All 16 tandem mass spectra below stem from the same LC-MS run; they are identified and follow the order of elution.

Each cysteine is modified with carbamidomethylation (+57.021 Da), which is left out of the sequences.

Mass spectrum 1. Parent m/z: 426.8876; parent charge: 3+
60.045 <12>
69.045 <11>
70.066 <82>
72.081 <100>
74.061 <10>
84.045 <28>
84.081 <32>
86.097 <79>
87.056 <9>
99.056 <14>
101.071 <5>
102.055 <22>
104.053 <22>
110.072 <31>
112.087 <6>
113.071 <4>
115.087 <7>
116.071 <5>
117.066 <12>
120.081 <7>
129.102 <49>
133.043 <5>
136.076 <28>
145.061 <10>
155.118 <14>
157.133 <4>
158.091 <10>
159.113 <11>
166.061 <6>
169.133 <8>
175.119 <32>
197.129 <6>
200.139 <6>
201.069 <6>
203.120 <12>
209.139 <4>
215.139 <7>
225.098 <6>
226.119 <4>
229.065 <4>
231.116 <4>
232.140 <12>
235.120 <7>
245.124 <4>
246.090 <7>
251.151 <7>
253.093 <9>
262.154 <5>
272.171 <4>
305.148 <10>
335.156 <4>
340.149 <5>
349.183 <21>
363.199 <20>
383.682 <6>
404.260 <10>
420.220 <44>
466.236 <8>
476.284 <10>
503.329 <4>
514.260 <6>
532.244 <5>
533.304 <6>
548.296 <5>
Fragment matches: 60.045 [immonium S]; 74.061 [immonium T]; 84.045 [immonium E-H2O]; 84.081 [immonium K-NH3]; 86.097 [immonium L/I]; 87.056 [immonium N]; 102.055 [immonium E]; 112.087 [immonium R-NH3]; 133.043 [immonium C(cam)]; 158.091 [y1-NH3]; 175.119 [y1]; 363.199 [y3]; 476.284 [y4]
Interpretation: KGEINCTISTR
Probability correct: 90%
Other candidates: nothing close
Backbone bonds with an ion: 3 of 10
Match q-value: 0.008

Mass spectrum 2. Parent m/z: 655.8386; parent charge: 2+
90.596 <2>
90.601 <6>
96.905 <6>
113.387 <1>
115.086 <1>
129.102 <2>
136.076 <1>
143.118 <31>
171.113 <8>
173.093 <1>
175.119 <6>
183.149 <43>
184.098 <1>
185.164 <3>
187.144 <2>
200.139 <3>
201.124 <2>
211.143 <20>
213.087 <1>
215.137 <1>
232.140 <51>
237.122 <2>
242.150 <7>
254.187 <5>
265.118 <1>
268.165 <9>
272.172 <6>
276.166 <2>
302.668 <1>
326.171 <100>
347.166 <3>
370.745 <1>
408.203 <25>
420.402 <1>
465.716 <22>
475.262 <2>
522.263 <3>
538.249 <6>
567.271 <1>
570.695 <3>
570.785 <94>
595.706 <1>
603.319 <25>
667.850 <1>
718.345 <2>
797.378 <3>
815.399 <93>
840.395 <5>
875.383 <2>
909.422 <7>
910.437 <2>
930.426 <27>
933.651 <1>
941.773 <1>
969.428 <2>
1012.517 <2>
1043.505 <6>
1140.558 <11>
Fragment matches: 143.118 [a2]; 171.113 [b2]; 175.119 [y1]; 183.149 [int. IP-CO]; 200.139 [int. AK]; 211.143 [int. IP]; 213.087 [int. DP]; 232.140 [y2]; 268.165 [b3]; 326.171 [int. PLD]; 347.166 [y3]; 408.203 [y8 2+]; 465.716 [y9 2+]; 475.262 [y4]; 522.263 [y10 2+]; 538.249 [int. PLDPD]; 570.785 [y11 2+]; 603.319 [y6]; 718.345 [y7]; 815.399 [y8]; 930.426 [y9]; 1043.505 [y10]; 1140.558 [y11]
Interpretation: GIPLDPDGAKDGR
Probability correct: 99%
Other candidates: nothing close
Backbone bonds with an ion: 10 of 12
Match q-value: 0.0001

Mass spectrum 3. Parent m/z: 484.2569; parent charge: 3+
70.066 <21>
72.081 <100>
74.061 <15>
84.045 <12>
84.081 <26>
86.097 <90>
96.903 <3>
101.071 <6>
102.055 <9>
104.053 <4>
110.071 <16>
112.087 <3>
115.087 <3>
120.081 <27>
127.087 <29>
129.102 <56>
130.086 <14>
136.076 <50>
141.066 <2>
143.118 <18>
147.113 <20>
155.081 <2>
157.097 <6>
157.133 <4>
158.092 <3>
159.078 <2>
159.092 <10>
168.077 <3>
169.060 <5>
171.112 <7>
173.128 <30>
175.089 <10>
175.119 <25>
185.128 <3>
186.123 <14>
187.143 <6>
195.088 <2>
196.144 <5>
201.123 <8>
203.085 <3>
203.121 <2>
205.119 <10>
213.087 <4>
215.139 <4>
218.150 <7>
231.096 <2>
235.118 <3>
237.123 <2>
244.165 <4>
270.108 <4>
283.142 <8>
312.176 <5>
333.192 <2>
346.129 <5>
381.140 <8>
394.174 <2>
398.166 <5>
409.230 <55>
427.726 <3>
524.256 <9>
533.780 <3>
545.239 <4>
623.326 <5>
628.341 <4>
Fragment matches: 72.081 [immonium V]; 74.061 [y1 2+]; 84.045 [immonium Q-NH3]; 84.081 [immonium K-NH3]; 86.097 [immonium L/I]; 101.071 [immonium Q]; 129.102 [a2]; 130.086 [y1-NH3]; 136.076 [immonium Y]; 143.118 [int. GL-CO]; 147.113 [y1]; 157.097 [b2]; 157.133 [int. LA-CO]; 171.112 [int. GL]; 185.128 [int. LA]; 186.123 [int. GK]; 201.123 [y2-NH3]; 218.150 [y2]; 533.780 [y10 2+]
Interpretation: VGLDGKYDQSGLAK
Probability correct: 90%
Other candidates: nothing close
Backbone bonds with an ion: 4 of 13
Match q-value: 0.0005

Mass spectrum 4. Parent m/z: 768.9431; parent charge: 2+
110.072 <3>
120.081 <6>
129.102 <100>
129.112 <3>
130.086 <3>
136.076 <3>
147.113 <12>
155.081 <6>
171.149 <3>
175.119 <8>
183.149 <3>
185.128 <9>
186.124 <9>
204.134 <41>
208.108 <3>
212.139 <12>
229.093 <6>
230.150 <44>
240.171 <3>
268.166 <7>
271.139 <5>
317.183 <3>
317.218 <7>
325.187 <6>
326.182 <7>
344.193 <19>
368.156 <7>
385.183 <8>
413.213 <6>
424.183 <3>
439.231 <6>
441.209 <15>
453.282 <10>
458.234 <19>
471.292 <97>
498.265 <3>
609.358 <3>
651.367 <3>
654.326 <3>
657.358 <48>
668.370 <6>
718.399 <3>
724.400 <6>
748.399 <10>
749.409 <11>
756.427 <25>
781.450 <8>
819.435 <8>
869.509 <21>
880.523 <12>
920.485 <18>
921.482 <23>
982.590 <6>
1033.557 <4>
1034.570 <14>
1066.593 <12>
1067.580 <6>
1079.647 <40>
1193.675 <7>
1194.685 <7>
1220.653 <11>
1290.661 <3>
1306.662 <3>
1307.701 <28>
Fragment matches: 129.102 [y1-H2O]; 130.086 [y1-NH3]; 147.113 [y1]; 155.081 [int. PG]; 186.124 [y2-H2O]; 204.134 [y2]; 212.139 [b2-H2O]; 229.093 [int. NN]; 230.150 [b2]; 268.166 [int. PGI]; 317.218 [y3]; 325.187 [int. NPI]; 326.182 [b3-H2O]; 344.193 [b3]; 439.231 [int. NNPI]; 441.209 [b4-NH3]; 458.234 [b4]; 471.292 [y5]; 609.358 [int. PILVGE]; 657.358 [y7]; 668.370 [b6]; 756.427 [y8]; 781.450 [b7]; 869.509 [y9]; 880.523 [b8]; 982.590 [y10]; 1066.593 [b10]; 1079.647 [y11]; 1193.675 [y12]; 1194.685 [y12 13C]; 1220.653 [b12]
Interpretation: TKNNPILVGEPGIGK
Probability correct: 99%
Other candidates: nothing close
Backbone bonds with an ion: 11 of 14
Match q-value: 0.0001

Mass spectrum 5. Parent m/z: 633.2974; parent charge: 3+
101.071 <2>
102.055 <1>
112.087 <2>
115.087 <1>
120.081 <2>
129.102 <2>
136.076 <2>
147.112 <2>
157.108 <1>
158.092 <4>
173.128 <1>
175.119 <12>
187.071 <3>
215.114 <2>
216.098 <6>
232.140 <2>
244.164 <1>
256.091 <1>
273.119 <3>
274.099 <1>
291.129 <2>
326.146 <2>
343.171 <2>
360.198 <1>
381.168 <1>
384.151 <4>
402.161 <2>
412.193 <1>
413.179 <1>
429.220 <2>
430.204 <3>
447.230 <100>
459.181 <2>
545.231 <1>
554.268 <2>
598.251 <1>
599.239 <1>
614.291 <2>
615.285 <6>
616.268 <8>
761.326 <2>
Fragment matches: 102.055 [immonium E]; 120.081 [immonium F]; 129.102 [y1-H2O]; 147.112 [y1]; 291.129 [y5 2+]; 326.146 [a3]; 381.168 [b6 2+]; 614.291 [b5]; 761.326 [b6]
Interpretation: SHEIFM(ox)PALSSTM(ox)TEGK
Probability correct: 90%
Other candidates: nothing close
Backbone bonds with an ion: 4 of 16
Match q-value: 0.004

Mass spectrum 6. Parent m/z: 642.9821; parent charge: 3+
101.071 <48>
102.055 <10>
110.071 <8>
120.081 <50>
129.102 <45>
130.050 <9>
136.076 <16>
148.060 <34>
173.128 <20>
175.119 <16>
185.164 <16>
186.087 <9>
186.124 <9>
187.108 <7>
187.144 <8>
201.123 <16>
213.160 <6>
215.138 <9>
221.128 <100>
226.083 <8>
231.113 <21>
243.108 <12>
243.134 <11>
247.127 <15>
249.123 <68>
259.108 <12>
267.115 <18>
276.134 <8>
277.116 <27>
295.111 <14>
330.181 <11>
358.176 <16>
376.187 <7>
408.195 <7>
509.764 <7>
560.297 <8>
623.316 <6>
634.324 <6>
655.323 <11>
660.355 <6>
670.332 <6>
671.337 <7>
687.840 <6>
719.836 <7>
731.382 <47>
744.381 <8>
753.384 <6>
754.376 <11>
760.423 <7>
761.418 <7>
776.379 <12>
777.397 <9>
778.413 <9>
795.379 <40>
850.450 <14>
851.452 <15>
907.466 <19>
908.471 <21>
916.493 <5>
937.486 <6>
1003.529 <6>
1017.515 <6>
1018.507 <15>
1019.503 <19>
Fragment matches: 101.071 [immonium Q]; 102.055 [a1]; 120.081 [immonium F]; 175.119 [y1]; 249.123 [a2]; 259.108 [b2-H2O]; 277.116 [b2]; 358.176 [b3-H2O]; 376.187 [b3]; 623.316 [y12-CH4SO 2+]; 634.324 [y6-CH4SO]; 655.323 [y12 2+]; 687.840 [y13-CH4SO 2+]; 719.836 [y13 2+]; 731.382 [y7-CH4SO]; 744.381 [y14-CH4SO 2+]; 776.379 [y14 2+]; 795.379 [y7]; 916.493 [y9-CH4SO]; 1003.529 [y10-CH4SO]
Interpretation: EFVLENQSGKPGFTAM(ox)R
Probability correct: 90%
Other candidates: nothing close
Backbone bonds with an ion: 6 of 16
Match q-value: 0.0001

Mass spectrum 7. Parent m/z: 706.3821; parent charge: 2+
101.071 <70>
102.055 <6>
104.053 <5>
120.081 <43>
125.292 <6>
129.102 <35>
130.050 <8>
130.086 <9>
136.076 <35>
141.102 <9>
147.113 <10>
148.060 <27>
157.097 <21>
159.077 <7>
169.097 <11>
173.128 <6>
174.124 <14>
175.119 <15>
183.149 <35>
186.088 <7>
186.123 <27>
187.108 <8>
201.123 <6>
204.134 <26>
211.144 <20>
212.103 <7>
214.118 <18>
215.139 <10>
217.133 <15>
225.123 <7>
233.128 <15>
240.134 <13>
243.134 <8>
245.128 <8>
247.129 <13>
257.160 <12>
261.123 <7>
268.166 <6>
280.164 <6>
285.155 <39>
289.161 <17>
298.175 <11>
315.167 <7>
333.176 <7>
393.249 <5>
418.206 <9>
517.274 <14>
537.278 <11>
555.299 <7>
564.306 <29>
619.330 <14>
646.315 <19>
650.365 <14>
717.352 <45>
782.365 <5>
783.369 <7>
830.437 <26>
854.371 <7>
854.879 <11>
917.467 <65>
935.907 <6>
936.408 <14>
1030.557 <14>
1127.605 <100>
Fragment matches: 101.071 [immonium Q]; 102.055 [immonium E]; 129.102 [a2]; 157.097 [b2]; 173.128 [int. LS-CO]; 175.119 [y1]; 183.149 [int. PL-CO]; 186.088 [int. GQ]; 201.123 [int. LS]; 211.144 [int. PL]; 257.160 [a3]; 280.164 [int. PLS-H2O]; 285.155 [b3]; 289.161 [y2]; 298.175 [int. PLS]; 418.206 [y3]; 517.274 [y4]; 555.299 [y10-H2O 2+]; 564.306 [y10 2+]; 619.330 [y11-H2O 2+]; 646.315 [y5]; 717.352 [y6]; 830.437 [y7]; 917.467 [y8]; 1030.557 [y9]; 1127.605 [y10]
Interpretation: VGQPLSLAEVENR
Probability correct: 99%
Other candidates: nothing close
Backbone bonds with an ion: 11 of 12
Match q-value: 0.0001

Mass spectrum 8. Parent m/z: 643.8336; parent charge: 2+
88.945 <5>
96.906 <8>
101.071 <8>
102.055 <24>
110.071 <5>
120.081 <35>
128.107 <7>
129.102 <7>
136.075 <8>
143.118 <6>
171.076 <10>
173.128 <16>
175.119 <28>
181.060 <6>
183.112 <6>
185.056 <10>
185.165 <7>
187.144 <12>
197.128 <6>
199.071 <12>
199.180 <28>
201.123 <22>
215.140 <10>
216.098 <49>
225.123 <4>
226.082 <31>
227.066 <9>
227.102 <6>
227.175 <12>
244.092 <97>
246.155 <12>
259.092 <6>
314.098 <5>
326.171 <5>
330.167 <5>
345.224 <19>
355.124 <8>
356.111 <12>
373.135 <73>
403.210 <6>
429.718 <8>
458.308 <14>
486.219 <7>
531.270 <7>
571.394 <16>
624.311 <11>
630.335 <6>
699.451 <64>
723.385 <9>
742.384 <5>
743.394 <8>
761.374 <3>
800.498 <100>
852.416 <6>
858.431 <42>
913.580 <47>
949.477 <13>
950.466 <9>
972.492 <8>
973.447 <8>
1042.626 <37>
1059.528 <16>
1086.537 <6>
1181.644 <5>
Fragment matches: 101.071 [immonium Q]; 173.128 [a2]; 175.119 [y1]; 183.112 [b2-H2O]; 201.123 [b2]; 403.210 [y3]; 429.718 [y7 2+]; 531.270 [y4]; 630.335 [y5]; 761.374 [y6]; 858.431 [y7]; 973.447 [y8]; 1086.537 [y9]
Interpretation: VTLDPMVQPMR
Probability correct: 90%
Other candidates: nothing close
Backbone bonds with an ion: 8 of 10
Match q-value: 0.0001

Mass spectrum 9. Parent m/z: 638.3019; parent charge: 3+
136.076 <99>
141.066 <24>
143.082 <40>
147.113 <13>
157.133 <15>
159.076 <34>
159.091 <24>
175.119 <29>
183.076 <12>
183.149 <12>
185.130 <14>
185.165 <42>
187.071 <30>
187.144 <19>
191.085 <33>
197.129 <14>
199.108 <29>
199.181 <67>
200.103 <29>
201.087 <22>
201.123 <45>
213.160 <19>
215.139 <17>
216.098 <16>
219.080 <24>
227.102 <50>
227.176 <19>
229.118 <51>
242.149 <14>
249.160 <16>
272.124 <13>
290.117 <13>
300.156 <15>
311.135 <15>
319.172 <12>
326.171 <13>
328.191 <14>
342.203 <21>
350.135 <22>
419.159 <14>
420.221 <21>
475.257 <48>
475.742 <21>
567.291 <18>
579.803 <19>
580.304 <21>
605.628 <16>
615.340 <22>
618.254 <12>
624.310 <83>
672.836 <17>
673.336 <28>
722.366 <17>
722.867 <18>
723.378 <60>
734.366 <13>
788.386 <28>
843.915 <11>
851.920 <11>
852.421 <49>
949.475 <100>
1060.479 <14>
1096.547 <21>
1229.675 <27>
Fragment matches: 175.119 [y1]; 191.085 [a2]; 219.080 [b2]; 272.124 [int. AEA]; 290.117 [b3]; 319.172 [y3]; 326.171 [int. PEV]; 419.159 [b4]; 420.221 [y4]; 567.291 [y5]; 618.254 [b6]; 624.310 [y6]; 723.378 [y7]; 852.421 [y8]; 949.475 [y9]; 1096.547 [y10]
Interpretation: SMAEAQAQFPEVGFTGSR
Probability correct: 99%
Other candidates: nothing close
Backbone bonds with an ion: 13 of 17
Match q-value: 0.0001

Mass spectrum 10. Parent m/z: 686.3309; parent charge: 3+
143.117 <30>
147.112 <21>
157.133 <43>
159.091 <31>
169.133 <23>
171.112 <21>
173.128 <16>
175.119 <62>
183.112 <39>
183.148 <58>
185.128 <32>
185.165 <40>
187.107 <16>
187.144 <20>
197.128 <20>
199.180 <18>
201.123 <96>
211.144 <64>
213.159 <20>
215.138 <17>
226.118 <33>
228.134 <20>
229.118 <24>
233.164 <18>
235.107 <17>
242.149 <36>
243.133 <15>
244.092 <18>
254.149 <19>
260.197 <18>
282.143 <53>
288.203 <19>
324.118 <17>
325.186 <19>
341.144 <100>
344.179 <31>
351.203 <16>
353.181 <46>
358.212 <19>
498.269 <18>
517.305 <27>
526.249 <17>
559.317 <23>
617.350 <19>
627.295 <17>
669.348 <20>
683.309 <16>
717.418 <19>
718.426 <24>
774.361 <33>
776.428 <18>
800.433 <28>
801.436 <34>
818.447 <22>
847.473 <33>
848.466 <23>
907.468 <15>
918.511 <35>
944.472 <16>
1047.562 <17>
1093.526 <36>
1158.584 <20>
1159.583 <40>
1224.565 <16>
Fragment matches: 147.112 [y1]; 526.249 [y4]; 627.295 [y5]; 683.309 [b6]; 774.361 [y6]; 944.472 [y8]
Interpretation: YGAEYVIESTGLFTTYDK
Probability correct: 90%
Other candidates: nothing close
Backbone bonds with an ion: 6 of 17
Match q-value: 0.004

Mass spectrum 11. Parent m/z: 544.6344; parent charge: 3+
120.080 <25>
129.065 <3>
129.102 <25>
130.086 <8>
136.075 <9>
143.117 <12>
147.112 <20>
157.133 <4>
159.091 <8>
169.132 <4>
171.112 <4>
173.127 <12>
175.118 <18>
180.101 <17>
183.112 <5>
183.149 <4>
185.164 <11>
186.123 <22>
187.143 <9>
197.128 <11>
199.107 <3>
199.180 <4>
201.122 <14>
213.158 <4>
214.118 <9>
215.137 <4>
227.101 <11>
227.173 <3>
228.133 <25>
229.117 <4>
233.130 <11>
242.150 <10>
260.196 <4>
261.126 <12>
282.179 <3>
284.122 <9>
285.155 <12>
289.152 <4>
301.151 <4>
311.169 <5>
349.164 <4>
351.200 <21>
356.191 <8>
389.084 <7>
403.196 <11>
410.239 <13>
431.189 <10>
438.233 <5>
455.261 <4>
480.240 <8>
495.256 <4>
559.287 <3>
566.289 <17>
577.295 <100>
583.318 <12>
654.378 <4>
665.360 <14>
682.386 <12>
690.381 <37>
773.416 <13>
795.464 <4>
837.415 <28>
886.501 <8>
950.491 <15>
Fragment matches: 120.080 [immonium F]; 129.065 [b2]; 129.102 [y1-H2O]; 130.086 [y1-NH3]; 143.117 [int. GL-CO]; 147.112 [y1]; 171.112 [int. GL]; 185.164 [int. VL-CO]; 186.123 [int. NV-CO]; 199.107 [int. PE-CO]; 213.158 [int. VL]; 214.118 [int. NV]; 227.101 [int. PE]; 228.133 [int. LN]; 233.130 [int. LM(ox)-CO]; 242.150 [b3]; 261.126 [int. LM(ox)]; 284.122 [int. PEG]; 285.155 [int. GLN]; 289.152 [y5 2+]; 351.200 [y3]; 356.191 [b4]; 431.189 [int. PEGF]; 438.233 [b5-NH3]; 455.261 [b5]; 480.240 [y4]; 495.256 [b6-NH3]; 559.287 [y5-H2O]; 566.289 [b7-NH3]; 577.295 [y5]; 583.318 [b7]; 665.360 [b8-NH3]; 682.386 [b8]; 690.381 [y6]; 773.416 [y7-CH4SO]; 795.464 [b9]; 837.415 [y7]; 886.501 [y8-CH4SO]; 950.491 [y8]
Interpretation: AGLNVGAVLM(ox)LPEGFK
Probability correct: 99%
Other candidates: nothing close
Backbone bonds with an ion: 12 of 15
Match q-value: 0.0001

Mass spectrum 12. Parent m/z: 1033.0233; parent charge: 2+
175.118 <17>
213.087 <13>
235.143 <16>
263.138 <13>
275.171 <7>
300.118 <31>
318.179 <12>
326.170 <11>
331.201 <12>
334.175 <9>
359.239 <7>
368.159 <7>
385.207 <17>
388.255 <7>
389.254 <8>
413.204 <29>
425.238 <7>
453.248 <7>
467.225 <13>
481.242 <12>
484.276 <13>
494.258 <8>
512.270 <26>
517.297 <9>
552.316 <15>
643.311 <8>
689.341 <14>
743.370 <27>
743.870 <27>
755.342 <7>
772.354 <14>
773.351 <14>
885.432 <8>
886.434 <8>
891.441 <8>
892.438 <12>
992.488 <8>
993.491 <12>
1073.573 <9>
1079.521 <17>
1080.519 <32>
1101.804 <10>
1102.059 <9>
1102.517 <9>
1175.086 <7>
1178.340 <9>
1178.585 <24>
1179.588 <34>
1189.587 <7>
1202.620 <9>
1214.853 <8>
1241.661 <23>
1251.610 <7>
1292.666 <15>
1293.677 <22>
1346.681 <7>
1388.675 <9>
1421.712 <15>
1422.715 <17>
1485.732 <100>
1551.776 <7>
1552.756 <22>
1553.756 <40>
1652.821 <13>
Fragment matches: 175.118 [y1]; 235.143 [a2]; 263.138 [b2]; 318.179 [int. FGL]; 359.239 [y3]; 467.225 [b4]; 743.370 [y13 2+]; 743.870 [y13 2+ 13C]; 1073.573 [y9]; 1202.620 [y10]; 1388.675 [y12]; 1485.732 [y13]
Interpretation: YVFGLPGEENMQVLEALR
Probability correct: 90%
Other candidates: nothing close
Backbone bonds with an ion: 8 of 17
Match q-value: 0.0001

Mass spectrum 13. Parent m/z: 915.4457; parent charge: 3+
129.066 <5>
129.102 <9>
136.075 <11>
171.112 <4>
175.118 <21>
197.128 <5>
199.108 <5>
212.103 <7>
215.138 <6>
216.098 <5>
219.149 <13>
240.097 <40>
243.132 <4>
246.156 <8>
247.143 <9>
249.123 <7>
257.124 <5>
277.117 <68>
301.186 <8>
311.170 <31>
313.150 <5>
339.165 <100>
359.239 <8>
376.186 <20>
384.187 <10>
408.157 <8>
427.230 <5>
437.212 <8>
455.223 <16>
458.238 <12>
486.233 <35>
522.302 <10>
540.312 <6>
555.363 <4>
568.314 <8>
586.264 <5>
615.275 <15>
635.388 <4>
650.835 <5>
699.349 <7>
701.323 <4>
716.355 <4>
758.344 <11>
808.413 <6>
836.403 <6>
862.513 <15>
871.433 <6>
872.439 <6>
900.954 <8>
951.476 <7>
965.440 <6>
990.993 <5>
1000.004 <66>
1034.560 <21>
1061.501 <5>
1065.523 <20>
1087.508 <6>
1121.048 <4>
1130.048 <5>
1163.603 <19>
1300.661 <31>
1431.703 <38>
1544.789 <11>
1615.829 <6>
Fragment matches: 129.066 [int. GA]; 136.075 [immonium Y]; 171.112 [int. PT-CO]; 175.118 [y1]; 199.108 [int. PT]; 212.103 [a2]; 216.098 [int. TGG]; 219.149 [int. VF-CO]; 240.097 [b2]; 246.156 [y2]; 247.143 [int. VF]; 249.123 [int. FE-CO]; 257.124 [int. GGAA]; 277.117 [int. FE]; 311.170 [a3]; 313.150 [int. PTGG]; 339.165 [b3]; 359.239 [y3]; 376.186 [int. VFE]; 384.187 [int. PTGGA]; 408.157 [int. FEM]; 455.223 [int. PTGGAA]; 458.238 [a4]; 486.233 [b4]; 522.302 [y4]; 615.275 [b5]; 635.388 [y5]; 650.835 [y11 2+]; 716.355 [y12 2+]; 808.413 [y14 2+]; 862.513 [y7]; 872.439 [y16 2+]; 900.954 [y17 2+]; 951.476 [y18 2+]; 990.993 [y19-H2O 2+]; 1000.004 [y19 2+]; 1034.560 [y9]; 1065.523 [y20 2+]; 1121.048 [y21-H2O 2+]; 1130.048 [y21 2+]; 1163.603 [y10]; 1300.661 [y11]; 1431.703 [y12]; 1544.789 [y13]; 1615.829 [y14]
Interpretation: (pyro)-QQVFEMPTGGAAIMHEGDNLLYLAR
Probability correct: 99%
Other candidates: nothing close
Backbone bonds with an ion: 20 of 24
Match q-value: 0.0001

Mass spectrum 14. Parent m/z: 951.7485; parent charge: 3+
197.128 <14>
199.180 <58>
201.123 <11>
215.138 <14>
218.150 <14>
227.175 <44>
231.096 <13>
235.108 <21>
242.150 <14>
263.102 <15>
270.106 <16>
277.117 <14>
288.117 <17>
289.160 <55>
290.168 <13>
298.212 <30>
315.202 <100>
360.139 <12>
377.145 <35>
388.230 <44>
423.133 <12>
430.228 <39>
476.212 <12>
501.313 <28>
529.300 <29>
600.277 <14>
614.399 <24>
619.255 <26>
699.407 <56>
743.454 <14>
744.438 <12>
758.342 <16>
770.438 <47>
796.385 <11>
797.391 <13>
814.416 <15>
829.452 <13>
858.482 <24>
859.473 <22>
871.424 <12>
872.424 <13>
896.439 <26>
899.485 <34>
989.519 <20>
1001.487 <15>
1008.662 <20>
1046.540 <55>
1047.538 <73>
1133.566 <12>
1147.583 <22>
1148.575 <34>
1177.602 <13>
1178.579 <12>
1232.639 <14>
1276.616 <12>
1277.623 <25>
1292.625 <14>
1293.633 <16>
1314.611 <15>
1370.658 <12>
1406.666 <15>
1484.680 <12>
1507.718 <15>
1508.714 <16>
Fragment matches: 201.123 [y2-NH3]; 218.150 [y2]; 235.108 [a2]; 242.150 [int. AGI]; 263.102 [b2]; 315.202 [y3]; 377.145 [b3]; 423.133 [int. FCD]; 430.228 [y4]; 476.212 [b4]; 529.300 [y5]; 699.407 [y7]; 770.438 [y8]
Interpretation: DFNVGYNAANGEFCDM(ox)FDAGIVDPAK
Probability correct: 90%
Other candidates: nothing close
Backbone bonds with an ion: 9 of 25
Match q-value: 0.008

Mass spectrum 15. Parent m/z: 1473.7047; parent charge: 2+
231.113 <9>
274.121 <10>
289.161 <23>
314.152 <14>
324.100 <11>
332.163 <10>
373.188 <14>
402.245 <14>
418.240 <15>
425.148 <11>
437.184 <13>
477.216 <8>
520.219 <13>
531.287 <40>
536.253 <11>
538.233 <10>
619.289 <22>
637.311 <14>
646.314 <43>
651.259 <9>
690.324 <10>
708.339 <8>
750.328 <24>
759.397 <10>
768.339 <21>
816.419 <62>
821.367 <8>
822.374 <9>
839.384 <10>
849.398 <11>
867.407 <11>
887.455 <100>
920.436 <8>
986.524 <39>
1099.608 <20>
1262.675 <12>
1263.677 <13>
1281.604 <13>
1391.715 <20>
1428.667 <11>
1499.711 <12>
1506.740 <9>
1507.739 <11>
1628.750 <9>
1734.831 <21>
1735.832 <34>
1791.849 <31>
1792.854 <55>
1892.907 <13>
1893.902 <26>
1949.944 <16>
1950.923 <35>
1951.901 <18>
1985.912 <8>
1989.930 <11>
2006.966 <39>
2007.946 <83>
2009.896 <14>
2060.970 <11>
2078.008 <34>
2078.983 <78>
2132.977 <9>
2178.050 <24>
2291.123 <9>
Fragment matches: 418.240 [y4]; 1281.604 [y12]; 1428.667 [y13]; 1499.711 [y14]; 1628.750 [y15]; 1734.831 [b15-H2O]; 1735.832 [b15-NH3]; 1985.912 [y18]; 2132.977 [y19]
Interpretation: MKLELAQFDELEAFSQFASDLDAATR
Probability correct: 90%
Other candidates: nothing close
Backbone bonds with an ion: 7 of 25
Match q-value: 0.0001

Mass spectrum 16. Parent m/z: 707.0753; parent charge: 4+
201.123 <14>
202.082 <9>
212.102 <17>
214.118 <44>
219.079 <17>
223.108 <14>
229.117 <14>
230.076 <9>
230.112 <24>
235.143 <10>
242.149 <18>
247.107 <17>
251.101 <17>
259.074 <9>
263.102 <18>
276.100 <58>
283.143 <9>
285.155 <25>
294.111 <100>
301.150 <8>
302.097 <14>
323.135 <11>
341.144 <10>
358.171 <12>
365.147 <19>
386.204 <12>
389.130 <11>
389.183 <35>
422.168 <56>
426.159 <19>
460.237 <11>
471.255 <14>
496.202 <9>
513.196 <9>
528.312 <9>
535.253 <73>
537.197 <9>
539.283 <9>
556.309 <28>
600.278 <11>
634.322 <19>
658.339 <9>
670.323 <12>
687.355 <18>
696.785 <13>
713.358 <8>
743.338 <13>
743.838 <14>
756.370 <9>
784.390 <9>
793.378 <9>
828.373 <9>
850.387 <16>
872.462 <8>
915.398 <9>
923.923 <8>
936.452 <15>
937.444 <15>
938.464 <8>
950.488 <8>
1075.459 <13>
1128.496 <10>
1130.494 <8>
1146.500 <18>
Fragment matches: 201.123 [int. VE-CO]; 214.118 [b2]; 219.079 [int. MS]; 223.108 [int. SY-CO]; 229.117 [int. VE]; 230.112 [y2-CH4SO]; 242.149 [int. IGA]; 251.101 [int. SY]; 263.102 [int. FD]; 276.100 [y2-H2O]; 285.155 [b3]; 294.111 [y2]; 301.150 [y3-CH4SO]; 302.097 [int. ADD]; 358.171 [y4-CH4SO]; 365.147 [y3]; 386.204 [b4]; 389.130 [int. SADD]; 389.183 [int. GLMS]; 422.168 [y4]; 471.255 [y5-CH4SO]; 513.196 [int. SYFD]; 528.312 [a6]; 535.253 [y5]; 539.283 [b6-NH3]; 556.309 [b6]; 634.322 [y6]; 670.323 [b7-NH3]; 687.355 [b7]; 756.370 [b8-H2O]; 1075.459 [b11]; 1128.496 [b12-H2O]; 1146.500 [b12]
Interpretation: NVATGLMSADDAVEAASYFDYVIGAM(ox)Q
Probability correct: 90%
Other candidates: nothing close
Backbone bonds with an ion: 12 of 26
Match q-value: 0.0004

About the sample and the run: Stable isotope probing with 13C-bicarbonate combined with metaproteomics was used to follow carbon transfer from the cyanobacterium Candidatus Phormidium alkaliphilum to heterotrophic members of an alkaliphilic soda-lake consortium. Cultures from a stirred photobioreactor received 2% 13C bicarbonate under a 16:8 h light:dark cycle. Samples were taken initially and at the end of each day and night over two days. Experimental condition: organism: cyanobacterial consortium (Candidatus Phormidium alkaliphilum with heterotrophic bacteria); material: cell pellet; treatment: 13C-bicarbonate (2% 13C); setting: stirred photobioreactor, 16:8 h light:dark. Proteins were cut into peptides with trypsin. Which instrument and fragmentation? Q Exactive and HCD.